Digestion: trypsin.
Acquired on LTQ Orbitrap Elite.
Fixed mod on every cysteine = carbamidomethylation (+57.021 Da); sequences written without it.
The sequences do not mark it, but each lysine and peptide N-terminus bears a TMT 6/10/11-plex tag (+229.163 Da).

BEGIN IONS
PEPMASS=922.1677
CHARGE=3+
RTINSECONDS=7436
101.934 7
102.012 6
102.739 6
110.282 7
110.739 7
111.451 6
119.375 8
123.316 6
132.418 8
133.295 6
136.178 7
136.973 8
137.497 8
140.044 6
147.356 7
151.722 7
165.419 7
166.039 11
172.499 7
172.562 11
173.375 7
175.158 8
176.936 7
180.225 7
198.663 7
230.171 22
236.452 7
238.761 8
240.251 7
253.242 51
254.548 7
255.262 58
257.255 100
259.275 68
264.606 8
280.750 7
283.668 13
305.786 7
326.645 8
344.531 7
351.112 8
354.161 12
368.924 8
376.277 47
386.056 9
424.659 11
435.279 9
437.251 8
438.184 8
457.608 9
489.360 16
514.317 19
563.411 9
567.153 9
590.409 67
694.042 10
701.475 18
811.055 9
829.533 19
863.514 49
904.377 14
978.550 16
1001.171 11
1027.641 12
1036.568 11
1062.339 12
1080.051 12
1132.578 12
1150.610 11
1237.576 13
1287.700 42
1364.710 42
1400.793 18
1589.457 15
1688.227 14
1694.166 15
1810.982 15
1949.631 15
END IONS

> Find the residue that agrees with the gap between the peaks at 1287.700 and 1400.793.
Peak-to-peak difference 113.093; matches leucine or isoleucine (L/I), residue mass 113.084.

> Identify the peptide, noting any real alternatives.
KNQPTMEISQNGDSWTIK
Assignment confidence: 99%

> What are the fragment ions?
376.277 (y1+), 489.360 (y2+), 590.409 (y3+), 863.514 (y5+), 978.550 (y6+), 1364.710 (y10+), 701.475 (b2+), 829.533 (b3+), 1027.641 (b5+), 514.317 (b5++), 1287.700 (b7+), 1400.793 (b8+), 1132.578 (y8-NH3+), 230.171 (whole tag)

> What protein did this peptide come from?
Lipocalin/cytosolic fatty-acid binding domain-containing protein (MGAL_10B025853, A0A8B6GHC2), residues 34 to 51.

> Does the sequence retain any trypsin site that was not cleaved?
missed=1; after K1.

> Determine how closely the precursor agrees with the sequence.
The m/z should be 922.1684 in theory, so the error is -0.8 ppm.